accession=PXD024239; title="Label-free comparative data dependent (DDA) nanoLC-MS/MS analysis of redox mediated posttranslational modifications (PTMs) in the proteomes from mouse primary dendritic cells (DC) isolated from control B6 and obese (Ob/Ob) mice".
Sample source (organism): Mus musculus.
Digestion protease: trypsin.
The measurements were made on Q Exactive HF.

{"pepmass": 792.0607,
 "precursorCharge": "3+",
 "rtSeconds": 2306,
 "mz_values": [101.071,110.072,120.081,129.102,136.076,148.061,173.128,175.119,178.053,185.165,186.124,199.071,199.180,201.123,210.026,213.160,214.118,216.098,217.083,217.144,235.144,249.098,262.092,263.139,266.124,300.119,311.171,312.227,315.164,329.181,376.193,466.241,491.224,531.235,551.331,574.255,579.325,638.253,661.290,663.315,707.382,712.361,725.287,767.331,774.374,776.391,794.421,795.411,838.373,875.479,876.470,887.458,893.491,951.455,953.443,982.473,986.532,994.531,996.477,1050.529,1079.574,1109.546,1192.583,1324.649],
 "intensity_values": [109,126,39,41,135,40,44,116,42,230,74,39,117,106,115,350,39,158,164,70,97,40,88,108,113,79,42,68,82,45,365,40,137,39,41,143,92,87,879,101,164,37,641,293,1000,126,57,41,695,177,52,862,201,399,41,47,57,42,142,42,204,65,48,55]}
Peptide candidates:
1. ISQIHQSVTDTNVILSM(+15.99)DNSR: 99%
Formula: C97H164N30O37S
Calculated mass: 2373.1594 Da
Mass error: +0.4 ppm
Explained intensity: 68%
Backbone bonds with an ion: 16 of 20
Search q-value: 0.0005
Measured neutral mass: 2373.160 Da
Peptide ends: one end was not made by the enzyme
Assignments: {"101.071": "Q immonium", "110.072": "H immonium", "173.128": "a2", "175.119": "y1", "201.123": "b2", "311.171": "b3-H2O", "315.164": "int. QSV", "329.181": "b3", "376.193": "y3", "466.241": "int. SQIH", "491.224": "y4", "551.331": "a5", "574.255": "y5-CH4SO", "579.325": "b5", "638.253": "y5", "661.290": "y6-CH4SO", "707.382": "b6", "712.361": "b13 2+", "725.287": "y6", "774.374": "y7-CH4SO", "794.421": "b7", "838.373": "y7", "875.479": "b8-H2O", "887.458": "y8-CH4SO", "893.491": "b8", "951.455": "y8", "986.532": "y9-CH4SO", "994.531": "b9", "1050.529": "y9", "1109.546": "b10", "1192.583": "b11-H2O", "1324.649": "b12"}